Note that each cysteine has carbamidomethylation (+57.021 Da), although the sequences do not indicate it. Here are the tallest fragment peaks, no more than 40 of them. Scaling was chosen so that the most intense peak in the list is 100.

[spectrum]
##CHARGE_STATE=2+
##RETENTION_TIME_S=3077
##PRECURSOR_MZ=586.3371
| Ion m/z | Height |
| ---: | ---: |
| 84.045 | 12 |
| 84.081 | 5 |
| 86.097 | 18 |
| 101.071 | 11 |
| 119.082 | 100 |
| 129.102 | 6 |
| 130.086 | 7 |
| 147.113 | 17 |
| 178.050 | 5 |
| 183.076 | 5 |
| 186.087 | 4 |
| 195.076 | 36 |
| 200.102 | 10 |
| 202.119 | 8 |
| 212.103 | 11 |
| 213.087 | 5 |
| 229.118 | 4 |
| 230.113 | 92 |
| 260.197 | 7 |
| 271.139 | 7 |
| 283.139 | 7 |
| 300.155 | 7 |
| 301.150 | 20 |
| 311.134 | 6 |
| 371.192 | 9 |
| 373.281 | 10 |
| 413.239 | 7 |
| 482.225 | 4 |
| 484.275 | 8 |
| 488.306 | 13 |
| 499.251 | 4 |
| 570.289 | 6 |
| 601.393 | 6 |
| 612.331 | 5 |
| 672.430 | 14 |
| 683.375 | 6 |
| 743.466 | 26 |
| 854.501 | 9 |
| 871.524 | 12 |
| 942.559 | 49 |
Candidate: TQAQAAIDLIK (0.99)
Modified residues: none | Molecular formula: C51H90N14O17 | Theoretical neutral mass: 1170.6608 Da | Error: -1.0 ppm | Matched intensity: 68% | Bonds covered: 9 of 10 | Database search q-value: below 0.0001 | Protein: Phosphate ABC transporter substrate-binding protein PstS (pstS, A0ACD4B4D9) | Position in protein: 358-368
Marked peaks: 84.05 imm(Q-NH3), 84.08 imm(K-NH3), 86.10 imm(L/I), 101.07 imm(Q), 129.10 y1-H2O+, 130.09 y1-NH3+, 147.11 y1+, 200.10 int(QA), 202.12 a2+, 212.10 b2-H2O+, 213.09 b2-NH3+, 229.12 int(ID), 230.11 b2+, 260.20 y2+, 271.14 int(AQA), 283.14 b3-H2O+, 300.16 int(AID), 301.15 b3+, 371.19 int(AAID), 373.28 y3+, 413.24 int(AIDL), 488.31 y4+, 601.39 y5+, 672.43 y6+, 743.47 y7+, 854.50 y8-NH3+, 871.52 y8+, 942.56 y9+

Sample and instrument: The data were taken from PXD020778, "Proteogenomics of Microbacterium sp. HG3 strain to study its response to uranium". Sample source (organism): Microbacterium sp. Experimental condition: strain: HG3. For digestion, trypsin was used. The mass spectrometer used for acquisition was Q Exactive HF.